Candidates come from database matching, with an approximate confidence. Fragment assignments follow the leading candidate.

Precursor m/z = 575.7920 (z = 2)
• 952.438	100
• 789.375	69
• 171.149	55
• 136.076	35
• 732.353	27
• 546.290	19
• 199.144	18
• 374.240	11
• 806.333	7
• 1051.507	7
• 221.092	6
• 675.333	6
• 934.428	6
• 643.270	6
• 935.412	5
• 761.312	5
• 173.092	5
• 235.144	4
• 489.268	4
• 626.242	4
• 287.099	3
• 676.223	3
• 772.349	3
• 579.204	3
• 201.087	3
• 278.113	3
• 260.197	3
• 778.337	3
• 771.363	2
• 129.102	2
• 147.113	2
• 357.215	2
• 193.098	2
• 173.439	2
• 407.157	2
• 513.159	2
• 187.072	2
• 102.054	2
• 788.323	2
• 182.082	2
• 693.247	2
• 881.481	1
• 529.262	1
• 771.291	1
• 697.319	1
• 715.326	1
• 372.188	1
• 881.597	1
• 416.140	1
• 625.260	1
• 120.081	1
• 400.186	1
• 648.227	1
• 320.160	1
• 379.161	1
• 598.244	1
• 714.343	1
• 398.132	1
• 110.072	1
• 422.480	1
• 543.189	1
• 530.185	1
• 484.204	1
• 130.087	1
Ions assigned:
y1 +K 147.113
y2 +L 260.197
y3 +N 374.240
y4 +D 489.268
y5 +G 546.290
y6 +E 675.333
y7 +G 732.353
y8 +G 789.375
y9 +Y 952.438
y10 +V 1051.507
b2 +VV 199.144
y1-18 129.102
y1-17 130.087
y3-17 357.215
y5-17 529.262
y7-18 714.343
y7-17 715.326
y8-18 771.363
y8-17 772.349
y9-18 934.428
y9-17 935.412
a2 171.149
int. GE 187.072
int. YG-28 193.098
int. YG 221.092
int. YGG 278.113
int. GDN 287.099
int. VYG 320.160
int. GDNL 400.186
int. YGGE 407.157
int. EGDN 416.140
imm E 102.054
imm Y 136.076
Shortlist: {"VVYGGEGDNLK": 0.99}
Modified residues: none
Formula: C50H79N13O18
Calculated monoisotopic mass: 1149.5666 Da
Mass error: +2.5 ppm
Bond coverage: 10 of 10
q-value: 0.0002
Organism: Homo sapiens
Observed mass: 1149.569 Da
Residues whose order the peaks leave open: none

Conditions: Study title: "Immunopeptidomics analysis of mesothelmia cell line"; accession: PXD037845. The analysed material came from Homo sapiens. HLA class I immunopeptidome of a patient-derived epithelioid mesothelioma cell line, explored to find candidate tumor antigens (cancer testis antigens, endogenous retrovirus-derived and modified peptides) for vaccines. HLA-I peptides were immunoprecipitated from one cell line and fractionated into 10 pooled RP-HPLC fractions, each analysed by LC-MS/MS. The peptides were measured without protease digestion. Instrument = Orbitrap Fusion.